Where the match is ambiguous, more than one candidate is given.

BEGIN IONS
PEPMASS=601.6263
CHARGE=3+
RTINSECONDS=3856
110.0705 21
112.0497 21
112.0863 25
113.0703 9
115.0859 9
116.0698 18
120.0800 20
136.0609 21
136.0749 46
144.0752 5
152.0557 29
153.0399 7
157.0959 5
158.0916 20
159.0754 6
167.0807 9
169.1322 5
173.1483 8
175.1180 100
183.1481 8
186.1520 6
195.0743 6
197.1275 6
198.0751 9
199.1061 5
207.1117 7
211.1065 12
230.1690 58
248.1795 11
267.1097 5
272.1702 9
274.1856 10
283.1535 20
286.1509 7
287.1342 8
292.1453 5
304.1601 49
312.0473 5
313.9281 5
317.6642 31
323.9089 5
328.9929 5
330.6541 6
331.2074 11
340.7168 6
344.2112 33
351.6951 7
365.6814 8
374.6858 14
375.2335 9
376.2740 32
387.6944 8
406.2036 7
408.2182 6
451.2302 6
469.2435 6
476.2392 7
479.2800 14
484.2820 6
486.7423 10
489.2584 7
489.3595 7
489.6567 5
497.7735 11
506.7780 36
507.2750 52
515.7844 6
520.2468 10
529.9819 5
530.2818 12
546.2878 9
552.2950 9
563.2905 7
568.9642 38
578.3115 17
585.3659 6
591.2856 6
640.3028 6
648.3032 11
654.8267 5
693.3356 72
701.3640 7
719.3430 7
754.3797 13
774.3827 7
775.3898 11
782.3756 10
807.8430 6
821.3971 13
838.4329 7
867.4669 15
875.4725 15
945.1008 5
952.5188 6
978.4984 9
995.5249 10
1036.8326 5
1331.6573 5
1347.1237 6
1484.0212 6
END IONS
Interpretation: (tmt)-NYADQIS(ph)RLEER [0.99]
Modifications: a TMT 6/10/11-plex tag on the N-terminus and phosphorylation on S7; Theoretical neutral mass: 1801.8563 Da; Error: +0.4 ppm; Share of listed intensity explained: 45%; Order taken from the database: I6-S7, L9-E10
Fragment ions: immonium R-NH3 = 112.0863, immonium Y = 136.0749, y1-NH3 = 158.0916, y1 = 175.1180, intact tag = 230.1690, y2-H2O = 286.1509, y2-NH3 = 287.1342, y2 = 304.1601, b1 = 344.2112, y5 2+ = 351.6951, a2 = 479.2800, b2-H2O = 489.2584, y8-H3PO4 2+ = 506.7780, b2 = 507.2750, y4 = 546.2878, parent-H3PO4 3+ = 568.9642, b3 = 578.3115, b4 = 693.3356, b10-H3PO4 2+ = 701.3640, b5 = 821.3971

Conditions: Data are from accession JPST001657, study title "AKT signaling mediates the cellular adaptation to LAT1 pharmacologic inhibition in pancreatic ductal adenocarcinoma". The sample is from Homo sapiens. Proteins were cut into peptides with trypsin. Measurements were performed with Q Exactive as the instrument.